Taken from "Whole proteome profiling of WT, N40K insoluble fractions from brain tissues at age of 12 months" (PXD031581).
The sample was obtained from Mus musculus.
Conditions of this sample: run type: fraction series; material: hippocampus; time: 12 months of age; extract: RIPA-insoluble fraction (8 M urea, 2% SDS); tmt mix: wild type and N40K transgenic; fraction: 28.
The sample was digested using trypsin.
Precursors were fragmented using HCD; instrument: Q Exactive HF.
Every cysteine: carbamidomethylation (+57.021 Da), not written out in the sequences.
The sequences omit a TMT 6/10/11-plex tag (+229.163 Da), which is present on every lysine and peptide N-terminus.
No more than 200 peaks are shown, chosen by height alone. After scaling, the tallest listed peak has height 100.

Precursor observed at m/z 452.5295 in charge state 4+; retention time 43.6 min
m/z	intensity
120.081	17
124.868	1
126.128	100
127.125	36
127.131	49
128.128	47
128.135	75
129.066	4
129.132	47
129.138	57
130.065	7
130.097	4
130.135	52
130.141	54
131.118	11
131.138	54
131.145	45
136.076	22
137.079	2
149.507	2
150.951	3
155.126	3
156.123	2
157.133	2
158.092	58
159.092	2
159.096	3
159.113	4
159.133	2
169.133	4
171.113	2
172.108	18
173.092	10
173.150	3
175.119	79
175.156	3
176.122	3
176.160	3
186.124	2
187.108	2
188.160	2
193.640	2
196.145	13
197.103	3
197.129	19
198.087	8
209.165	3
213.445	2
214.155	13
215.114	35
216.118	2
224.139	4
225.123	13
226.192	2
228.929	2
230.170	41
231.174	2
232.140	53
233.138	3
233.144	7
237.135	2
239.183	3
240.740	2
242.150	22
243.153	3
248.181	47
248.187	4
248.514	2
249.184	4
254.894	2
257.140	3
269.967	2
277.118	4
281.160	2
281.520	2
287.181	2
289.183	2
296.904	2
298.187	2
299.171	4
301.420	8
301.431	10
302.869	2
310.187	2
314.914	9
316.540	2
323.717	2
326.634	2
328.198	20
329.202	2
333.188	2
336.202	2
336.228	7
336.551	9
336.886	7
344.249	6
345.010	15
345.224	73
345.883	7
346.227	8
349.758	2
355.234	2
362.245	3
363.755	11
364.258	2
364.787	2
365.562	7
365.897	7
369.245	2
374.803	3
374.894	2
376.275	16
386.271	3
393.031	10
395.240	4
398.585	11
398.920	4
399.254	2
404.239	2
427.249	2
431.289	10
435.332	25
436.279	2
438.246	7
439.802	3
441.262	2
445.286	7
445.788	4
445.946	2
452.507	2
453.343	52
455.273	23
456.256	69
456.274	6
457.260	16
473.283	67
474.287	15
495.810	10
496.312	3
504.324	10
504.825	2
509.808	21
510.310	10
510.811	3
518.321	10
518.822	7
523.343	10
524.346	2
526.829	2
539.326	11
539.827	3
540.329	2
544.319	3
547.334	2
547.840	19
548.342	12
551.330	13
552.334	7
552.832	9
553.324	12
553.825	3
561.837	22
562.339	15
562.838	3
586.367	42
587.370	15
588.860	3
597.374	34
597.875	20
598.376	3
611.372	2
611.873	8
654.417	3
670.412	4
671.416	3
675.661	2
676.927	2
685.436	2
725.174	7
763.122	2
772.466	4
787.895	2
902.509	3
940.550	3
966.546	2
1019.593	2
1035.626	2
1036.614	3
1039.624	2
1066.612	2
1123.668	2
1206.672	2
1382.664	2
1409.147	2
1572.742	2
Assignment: RKYESVLQLGR (99%)
Mods: only the fixed ones
Molecular formula: C75[13C]8H141N21[15N]2O21
Error: +0.4 ppm
Explained intensity: 66%
Cleavages seen: 9 of 10
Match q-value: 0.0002
Protein match: Arfaptin-2 (Arfip2, Q8K221)
Position in protein: 138-148
Organism: Mus musculus
Neutral mass: 1806.089 Da
Fragment ions: 175.12 -> y1, 232.14 -> y2, 345.22 -> y3, 473.28 -> y4, 586.37 -> y5, 685.44 -> y6, 772.47 -> y7, 386.27 -> b1, 193.64 -> b1^2+, 302.87 -> b3^3+, 1035.63 -> b4, 518.32 -> b4^2+, 345.88 -> b4^3+, 561.84 -> b5^2+, 374.89 -> b5^3+, 611.37 -> b6^2+, 158.09 -> y1-NH3, 215.11 -> y2-NH3, 328.20 -> y3-NH3, 455.27 -> y4-H2O, 456.26 -> y4-NH3, 363.76 -> b2-NH3^2+, 445.29 -> b3-NH3^2+, 509.81 -> b4-NH3^2+, 552.83 -> b5-H2O^2+, 553.32 -> b5-NH3^2+, 159.11 -> SV-CO internal, 171.11 -> LG internal, 187.11 -> SV internal, 214.16 -> LQ-CO internal, 242.15 -> LQ internal, 299.17 -> QLG internal, 355.23 -> LQL internal, 136.08 -> imm(Y), 230.17 -> whole tag, 126.13 -> reporter, 127.13 -> reporter, 127.13 -> reporter, 128.13 -> reporter, 128.14 -> reporter, 129.13 -> reporter, 129.14 -> reporter, 130.14 -> reporter, 130.14 -> reporter, 131.14 -> reporter, 131.15 -> reporter, 137.08 -> imm(Y) isotope, 159.10 -> y1-NH3 isotope, 176.12 -> y1 isotope, 216.12 -> y2-NH3 isotope, 231.17 -> whole tag isotope, 233.14 -> y2 isotope, 243.15 -> LQ internal isotope, 329.20 -> y3-NH3 isotope, 346.23 -> y3 isotope, 364.26 -> b2-NH3^2+ isotope, 445.79 -> b3-NH3^2+ isotope, 456.27 -> y4-H2O isotope, 457.26 -> y4-NH3 isotope, 474.29 -> y4 isotope, 510.31 -> b4-NH3^2+ isotope, 510.81 -> b4-NH3^2+ 2nd isotope, 518.82 -> b4^2+ isotope, 553.83 -> b5-NH3^2+ isotope, 562.34 -> b5^2+ isotope, 562.84 -> b5^2+ 2nd isotope, 587.37 -> y5 isotope